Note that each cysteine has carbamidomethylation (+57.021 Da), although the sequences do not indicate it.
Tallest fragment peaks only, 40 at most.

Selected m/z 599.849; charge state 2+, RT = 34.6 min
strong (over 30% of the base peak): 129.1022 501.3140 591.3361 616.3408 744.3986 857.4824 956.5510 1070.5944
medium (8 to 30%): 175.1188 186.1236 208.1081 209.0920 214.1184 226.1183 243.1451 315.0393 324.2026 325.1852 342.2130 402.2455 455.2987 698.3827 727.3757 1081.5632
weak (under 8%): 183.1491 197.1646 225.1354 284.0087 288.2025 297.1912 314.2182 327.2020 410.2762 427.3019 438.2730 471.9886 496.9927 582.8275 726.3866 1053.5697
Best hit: KNVLQDVNLR
Confidence: very strong
Other possibilities: n/a
Modifications: none; Chemical formula: C51H91N17O16; Monoisotopic mass: 1197.6830 Da; Matched intensity: 80%; From protein: Dipeptidase 3 (DPEP3, Q9H4B8); Species: Homo sapiens
Peak annotations:
175.1188 → y1
186.1236 → int NV-CO
214.1184 → int NV
225.1354 → b2-H2O
226.1183 → b2-NH3
243.1451 → b2
288.2025 → y2
314.2182 → a3
324.2026 → b3-H2O
325.1852 → b3-NH3
327.2020 → int NVL
342.2130 → b3
402.2455 → y3
427.3019 → a4
438.2730 → b4-NH3
455.2987 → b4
501.3140 → y4
591.3361 → precursor-NH3²⁺
616.3408 → y5
698.3827 → b6
726.3866 → y6-H2O
727.3757 → y6-NH3
744.3986 → y6
857.4824 → y7
956.5510 → y8
1053.5697 → y9-NH3
1070.5944 → y9

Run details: Species of origin: Homo sapiens. Fragment ions were generated by HCD.